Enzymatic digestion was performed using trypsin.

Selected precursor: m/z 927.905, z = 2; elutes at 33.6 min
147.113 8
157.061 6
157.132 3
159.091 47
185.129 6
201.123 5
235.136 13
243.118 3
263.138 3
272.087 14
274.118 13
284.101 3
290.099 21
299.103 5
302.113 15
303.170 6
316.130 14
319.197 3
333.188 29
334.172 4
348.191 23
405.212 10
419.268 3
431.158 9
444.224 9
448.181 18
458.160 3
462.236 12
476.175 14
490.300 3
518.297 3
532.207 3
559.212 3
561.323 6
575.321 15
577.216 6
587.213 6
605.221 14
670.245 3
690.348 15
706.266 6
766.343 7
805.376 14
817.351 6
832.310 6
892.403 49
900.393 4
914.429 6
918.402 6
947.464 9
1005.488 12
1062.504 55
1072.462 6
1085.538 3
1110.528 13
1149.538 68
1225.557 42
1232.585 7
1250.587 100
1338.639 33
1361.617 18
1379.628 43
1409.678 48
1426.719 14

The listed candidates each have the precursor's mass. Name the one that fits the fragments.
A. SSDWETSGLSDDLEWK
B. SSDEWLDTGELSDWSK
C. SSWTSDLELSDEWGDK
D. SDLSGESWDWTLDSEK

The answer is A, SSDWETSGLSDDLEWK.

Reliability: 0.99
Ion assignments: y1 +K 147.11, y2 +W 333.19, y3 +E 462.24, y4 +L 575.32, y5 +D 690.35, y6 +D 805.38, y7 +S 892.40, y8 +L 1005.49, y9 +G 1062.50, y10 +S 1149.54, y11 +T 1250.59, y12 +E 1379.63, b3 +SSD 290.10, b4 +W 476.18, b5 +E 605.22, b6 +T 706.27, y3-H2O 444.22, y11-H2O 1232.59, y12-H2O 1361.62, b2-H2O 157.06, b3-H2O 272.09, b4-H2O 458.16, b5-H2O 587.21, b8-H2O 832.31, a4 448.18, int LS 201.12, int DW-CO 274.12, int DW 302.11, int WE 316.13, int DWE 431.16, int DWET 532.21, imm W 159.09
Likely co-fragmented peptide: LAYVALDYEQELETAK (2+), giving b2 185.13, y3 319.20, b3 348.19, b5 518.30, y5 561.32, y8 947.46, y9 1110.53, y10 1225.56, y11 1338.64, y12 1409.68